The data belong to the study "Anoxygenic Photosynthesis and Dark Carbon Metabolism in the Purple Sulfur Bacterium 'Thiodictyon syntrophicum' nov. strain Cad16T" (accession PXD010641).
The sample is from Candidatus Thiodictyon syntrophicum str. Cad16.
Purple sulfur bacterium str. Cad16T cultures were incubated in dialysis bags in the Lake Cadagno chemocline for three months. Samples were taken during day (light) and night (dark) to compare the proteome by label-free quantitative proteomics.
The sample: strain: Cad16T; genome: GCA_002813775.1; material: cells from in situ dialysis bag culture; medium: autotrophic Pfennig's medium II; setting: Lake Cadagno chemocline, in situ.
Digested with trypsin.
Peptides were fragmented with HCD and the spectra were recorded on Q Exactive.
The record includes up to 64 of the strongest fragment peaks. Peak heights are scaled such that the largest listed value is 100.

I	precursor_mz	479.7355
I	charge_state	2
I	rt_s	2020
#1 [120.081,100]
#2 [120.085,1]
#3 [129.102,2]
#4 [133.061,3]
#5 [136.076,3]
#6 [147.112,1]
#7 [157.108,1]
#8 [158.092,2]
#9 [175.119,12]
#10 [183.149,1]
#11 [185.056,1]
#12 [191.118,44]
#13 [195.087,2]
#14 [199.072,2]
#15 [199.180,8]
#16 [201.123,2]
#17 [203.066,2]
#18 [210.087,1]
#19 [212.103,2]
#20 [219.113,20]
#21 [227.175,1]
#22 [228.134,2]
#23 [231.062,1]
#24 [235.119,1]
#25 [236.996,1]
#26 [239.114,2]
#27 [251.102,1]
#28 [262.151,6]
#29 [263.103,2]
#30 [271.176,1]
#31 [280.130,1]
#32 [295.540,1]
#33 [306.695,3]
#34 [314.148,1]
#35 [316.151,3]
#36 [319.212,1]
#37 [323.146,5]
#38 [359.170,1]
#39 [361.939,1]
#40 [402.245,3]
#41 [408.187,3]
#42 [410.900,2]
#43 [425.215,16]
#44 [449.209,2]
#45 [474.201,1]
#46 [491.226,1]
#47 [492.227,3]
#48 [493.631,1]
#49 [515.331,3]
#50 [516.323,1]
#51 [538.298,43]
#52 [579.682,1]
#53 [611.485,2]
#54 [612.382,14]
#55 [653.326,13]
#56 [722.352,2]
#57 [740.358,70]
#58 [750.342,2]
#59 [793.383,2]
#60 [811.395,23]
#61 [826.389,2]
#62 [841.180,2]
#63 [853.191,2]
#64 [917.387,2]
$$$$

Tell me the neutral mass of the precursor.
It comes to 957.456 Da, via (m/z − 1.00728) × 2.

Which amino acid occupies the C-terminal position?
R, arginine.

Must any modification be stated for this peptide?
No modification to report.

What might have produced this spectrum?
- FASDIYSR 99%

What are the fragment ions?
{"120.081": "immonium F", "740.358": "y6", "191.118": "a2", "538.298": "y4", "811.395": "y7", "219.113": "b2", "425.215": "y3", "653.326": "y5", "175.119": "y1", "262.151": "y2", "136.076": "immonium Y", "316.151": "internal SDI", "408.187": "y3-NH3", "722.352": "y6-H2O", "203.066": "internal SD", "793.383": "y7-H2O", "158.092": "y1-NH3", "157.108": "y1-H2O", "185.056": "internal SD-H2O", "251.102": "internal YS"}